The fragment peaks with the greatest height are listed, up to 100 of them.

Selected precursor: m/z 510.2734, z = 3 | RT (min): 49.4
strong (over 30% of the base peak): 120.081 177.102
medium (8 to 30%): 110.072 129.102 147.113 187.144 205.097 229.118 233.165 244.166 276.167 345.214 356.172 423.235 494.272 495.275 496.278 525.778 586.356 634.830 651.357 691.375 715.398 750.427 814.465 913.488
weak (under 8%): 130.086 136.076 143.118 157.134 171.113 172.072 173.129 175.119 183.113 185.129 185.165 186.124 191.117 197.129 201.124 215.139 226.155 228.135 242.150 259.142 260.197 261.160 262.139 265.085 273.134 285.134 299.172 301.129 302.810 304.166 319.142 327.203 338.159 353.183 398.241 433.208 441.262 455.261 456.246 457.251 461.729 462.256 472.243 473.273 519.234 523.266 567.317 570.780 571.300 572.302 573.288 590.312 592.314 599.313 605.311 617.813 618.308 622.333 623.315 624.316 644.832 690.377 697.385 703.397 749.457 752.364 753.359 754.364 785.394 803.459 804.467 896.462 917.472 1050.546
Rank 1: FLAFHYVSNRFK, probability 99%
Mods: none
Chemical formula: C75H105N19O16
Monoisotopic mass: 1527.7987 Da
Matched intensity: 44%
From protein: Myotubularin-related protein 13 (Sbf2, E9PXF8)
Residues: 1522-1533
Organism: Mus musculus
Assigned peaks:
imm H	110.072
imm F	120.081
y_1-H2O	129.102
y_1-NH3	130.086
imm Y	136.076
y_1	147.113
a_2	233.165
b_2	261.160
int AFH	356.172
y_7(2+)	457.251
int AFHY	519.234
y_8(2+)	525.778
y_9-H2O(2+)	590.312
y_9(2+)	599.313
y_10(2+)	634.830
y_5	651.357
y_11(2+)	691.375
y_6	750.427
y_7-NH3	896.462
y_7	913.488
y_8	1050.546
Likely co-fragmented peptide: GFVEIQTPK, 2+, precursor 509.78. Ions: b_2 205.097, y_2 244.166, b_3 304.166, y_3 345.214, b_4 433.208, y_4 473.273, y_5 586.356, y_6 715.398, y_7 814.465

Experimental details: Derived from Mus musculus. The sample: strain: NRAS-mutated mouse melanoma cells; material: cultured melanoma cells; medium: HAM F-12 with 10% fetal bovine serum; extract: anti-ARAF immunoprecipitation, on-bead tryptic digest. Digestion enzyme: trypsin. Note that the data were acquired on Q Exactive HF-X with HCD fragmentation.